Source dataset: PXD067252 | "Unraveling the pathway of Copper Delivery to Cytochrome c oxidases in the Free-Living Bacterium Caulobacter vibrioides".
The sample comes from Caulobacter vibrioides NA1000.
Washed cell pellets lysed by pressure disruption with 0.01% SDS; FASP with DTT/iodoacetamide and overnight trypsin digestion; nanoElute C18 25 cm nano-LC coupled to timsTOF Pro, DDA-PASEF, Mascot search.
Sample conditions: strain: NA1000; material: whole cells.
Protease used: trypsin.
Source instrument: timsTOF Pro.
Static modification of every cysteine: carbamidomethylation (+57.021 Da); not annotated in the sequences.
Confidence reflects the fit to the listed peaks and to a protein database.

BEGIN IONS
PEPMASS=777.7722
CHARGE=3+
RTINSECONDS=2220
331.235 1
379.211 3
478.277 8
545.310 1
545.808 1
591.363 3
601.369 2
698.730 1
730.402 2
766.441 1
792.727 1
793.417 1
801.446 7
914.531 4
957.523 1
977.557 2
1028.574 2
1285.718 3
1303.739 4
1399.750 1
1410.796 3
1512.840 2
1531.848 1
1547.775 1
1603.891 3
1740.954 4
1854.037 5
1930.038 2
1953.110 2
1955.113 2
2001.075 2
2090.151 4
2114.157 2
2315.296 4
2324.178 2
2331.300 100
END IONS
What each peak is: 331.235 [y3 +LAK], 601.369 [y6 +AQA], 730.402 [y7 +E], 801.446 [y8 +A], 914.531 [y9 +L], 1028.574 [y10 +N], 1410.796 [y14], 1740.954 [y17 +SDK], 1854.037 [y18 +I], 1953.110 [y19 +V], 2090.151 [y20 +H], 379.211 [b4], 478.277 [b5 +V], 591.363 [b6 +I], 793.417 [b8 +SD], 545.310 [b11++ +KPA], 1303.739 [b13 +TL], 1930.038 [b19], 2001.075 [b20 +A], 2114.157 [b21 +L], 1285.718 [b13-H2O], 1512.840 [b15-H2O], 2331.300 [precursor], 545.808 [b11++ iso1]
Match: AGLHVISDKPATLNLAEAQALAK
P(correct): 99%
Modified residues: none | Precursor error: -0.4 ppm | Share of listed intensity explained: 89% | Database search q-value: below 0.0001 | Source protein: NAD-dependent oxidoreductase (CCNA_01702, A0A0H3C8L5) | Position in protein: 98-120